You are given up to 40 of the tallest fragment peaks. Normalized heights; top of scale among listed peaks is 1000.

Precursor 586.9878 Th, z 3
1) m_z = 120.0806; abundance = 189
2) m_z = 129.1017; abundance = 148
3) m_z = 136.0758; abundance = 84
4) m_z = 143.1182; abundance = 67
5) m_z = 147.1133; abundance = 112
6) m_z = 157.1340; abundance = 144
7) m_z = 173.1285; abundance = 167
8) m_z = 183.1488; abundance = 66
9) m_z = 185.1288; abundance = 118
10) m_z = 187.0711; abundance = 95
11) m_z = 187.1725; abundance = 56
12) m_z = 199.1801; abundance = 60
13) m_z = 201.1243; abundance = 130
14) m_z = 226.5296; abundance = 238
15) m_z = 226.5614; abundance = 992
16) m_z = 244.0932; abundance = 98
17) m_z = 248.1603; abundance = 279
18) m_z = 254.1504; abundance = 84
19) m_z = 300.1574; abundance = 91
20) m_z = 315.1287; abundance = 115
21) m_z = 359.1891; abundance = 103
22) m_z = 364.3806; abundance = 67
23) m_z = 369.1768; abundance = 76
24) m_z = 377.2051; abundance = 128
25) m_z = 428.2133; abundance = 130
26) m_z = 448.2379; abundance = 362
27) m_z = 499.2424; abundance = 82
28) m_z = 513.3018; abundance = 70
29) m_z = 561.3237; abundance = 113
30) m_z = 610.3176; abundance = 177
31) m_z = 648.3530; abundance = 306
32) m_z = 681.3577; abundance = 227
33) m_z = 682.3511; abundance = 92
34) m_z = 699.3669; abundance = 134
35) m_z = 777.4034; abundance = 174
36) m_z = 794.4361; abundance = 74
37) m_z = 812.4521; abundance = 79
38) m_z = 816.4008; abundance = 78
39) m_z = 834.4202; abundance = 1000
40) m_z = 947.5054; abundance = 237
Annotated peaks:
y1 +K: 147.1133
y2 +T: 248.1603
y3 +E: 377.2051
y4 +A: 448.2379
y5 +I: 561.3237
y6 +S: 648.3530
y7 +E: 777.4034
y8 +G: 834.4202
y9 +L: 947.5054
b2 +LA: 185.1288
b4 +QD: 428.2133
b7 +IAS: 699.3669
b8 +L: 812.4521
y1-H2O: 129.1017
y3-H2O: 359.1891
y8-H2O: 816.4008
b7-H2O: 681.3577
b8-H2O: 794.4361
a2: 157.1340
internal-SL-CO: 173.1285
internal-GE: 187.0711
internal-SL: 201.1243
internal-QD: 244.0932
internal-DIA: 300.1574
internal-AQD: 315.1287
Top hit: LAQDIASLLGESIAETK, very high, 99%
Elemental formula: C76H131N19O28
Bond coverage: 12 of 16
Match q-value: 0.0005
Protein match: Ferredoxin (CBS1_01760, A0ABX5QQ45)
Position in protein: 534-550

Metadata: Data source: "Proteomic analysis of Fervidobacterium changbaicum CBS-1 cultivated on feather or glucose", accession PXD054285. Organism of origin: Fervidobacterium changbaicum. Conditions of this sample: strain: CBS-1; genome: CP026721. The protease used was trypsin. The mass spectrometer used for acquisition was Orbitrap Exploris 480.